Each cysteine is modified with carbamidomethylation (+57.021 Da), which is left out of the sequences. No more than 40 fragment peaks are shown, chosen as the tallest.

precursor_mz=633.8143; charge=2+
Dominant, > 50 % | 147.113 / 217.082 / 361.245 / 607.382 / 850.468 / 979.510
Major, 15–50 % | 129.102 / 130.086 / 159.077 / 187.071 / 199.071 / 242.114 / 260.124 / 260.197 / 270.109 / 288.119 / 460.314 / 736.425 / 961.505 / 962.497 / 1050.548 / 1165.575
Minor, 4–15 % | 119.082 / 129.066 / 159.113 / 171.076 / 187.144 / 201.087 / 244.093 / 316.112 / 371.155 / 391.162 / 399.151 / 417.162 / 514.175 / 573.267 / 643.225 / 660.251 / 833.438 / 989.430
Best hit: TGETNDFELLK
Match probability: 99%
Elemental formula: C55H87N13O21 | Intensity explained: 39% | Bond coverage: 5 of 10 | Source protein: Putative RRN3-like protein RRN3P2 (RRN3P2, A6NIE6) | Position in protein: 65-75 | Organism: Homo sapiens | Measured neutral mass: 1265.614 Da | Residues the ladder does not order: T4-L9
Ion assignments: y1-H2O at 129.102, y1-NH3 at 130.086, y1 at 147.113, b2 at 159.077, a3 at 260.124, y2 at 260.197, b3-H2O at 270.109, b3 at 288.119, b4-H2O at 371.155, y8-H2O at 961.505, y8 at 979.510, b9-H2O at 989.430, y10 at 1165.575

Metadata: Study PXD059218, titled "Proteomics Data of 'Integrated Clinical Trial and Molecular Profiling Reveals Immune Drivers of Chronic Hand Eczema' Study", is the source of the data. In terms of species, the sample is from Homo sapiens. Experimental condition: material: skin. The sample was digested using trypsin. MS/MS on Orbitrap Exploris 480, fragmentation by HCD.